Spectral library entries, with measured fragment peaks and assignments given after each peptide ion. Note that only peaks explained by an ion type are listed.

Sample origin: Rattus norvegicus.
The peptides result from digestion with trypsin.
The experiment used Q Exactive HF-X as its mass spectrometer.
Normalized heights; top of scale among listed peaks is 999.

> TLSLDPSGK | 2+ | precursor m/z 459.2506
215.140 202 b2
273.160 25 y3-H2O
282.110 24 internal-DPS-H2O
284.160 27 b3-H2O
291.170 105 y3
300.120 22 internal-DPS
316.150 33 internal-SLD
370.210 89 y4-H2O
388.220 999 y4
486.210 25 y5-NH3
503.250 159 y5
512.270 20 b5-H2O
616.330 55 y6
703.360 539 y7
816.440 41 y8
Probability: 99%